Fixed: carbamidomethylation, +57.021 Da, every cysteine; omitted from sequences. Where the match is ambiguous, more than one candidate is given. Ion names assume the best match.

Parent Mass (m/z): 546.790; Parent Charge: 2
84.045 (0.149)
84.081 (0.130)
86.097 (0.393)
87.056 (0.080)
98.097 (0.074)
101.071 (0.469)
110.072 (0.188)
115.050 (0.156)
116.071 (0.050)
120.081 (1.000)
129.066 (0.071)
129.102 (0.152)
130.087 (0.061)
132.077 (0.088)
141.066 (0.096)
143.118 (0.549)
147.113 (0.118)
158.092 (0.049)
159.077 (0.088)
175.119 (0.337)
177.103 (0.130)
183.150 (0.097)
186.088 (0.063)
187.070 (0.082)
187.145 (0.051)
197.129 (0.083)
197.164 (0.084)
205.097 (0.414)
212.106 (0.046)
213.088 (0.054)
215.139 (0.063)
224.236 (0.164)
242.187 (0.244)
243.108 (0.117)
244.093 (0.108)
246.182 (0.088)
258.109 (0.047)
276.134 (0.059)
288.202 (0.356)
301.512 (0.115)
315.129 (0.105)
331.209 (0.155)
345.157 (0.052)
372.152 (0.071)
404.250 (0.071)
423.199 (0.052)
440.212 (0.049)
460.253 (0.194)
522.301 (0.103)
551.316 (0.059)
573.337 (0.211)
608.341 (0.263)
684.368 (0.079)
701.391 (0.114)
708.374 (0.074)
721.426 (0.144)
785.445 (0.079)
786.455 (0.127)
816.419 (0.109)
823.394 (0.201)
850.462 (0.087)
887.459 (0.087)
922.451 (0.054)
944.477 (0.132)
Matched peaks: 147.113 y1, 246.182 y2, 404.250 y4, 551.316 y5, 608.341 y6, 721.426 y7, 850.462 y8, 115.050 b2, 243.108 b3, 372.152 b4, 129.102 y1-H2O, 130.087 y1-NH3, 87.056 a2, 315.129 internal GQE, 84.045 imm E-H2O, 84.081 imm K-NH3, 86.097 imm L/I, 101.071 imm Q, 120.081 imm F
ID: GGQELGFSAVK [near certain, 99%]
Modified residues: none
Bonds covered: 8 of 10
Stretches of unproven order: S8-A9

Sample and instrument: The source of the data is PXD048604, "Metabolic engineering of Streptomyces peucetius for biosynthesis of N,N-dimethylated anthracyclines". Sample source (organism): Streptomyces peucetius subsp. caesius. The enzyme used for digestion was trypsin. These are HCD spectra acquired on Q Exactive HF.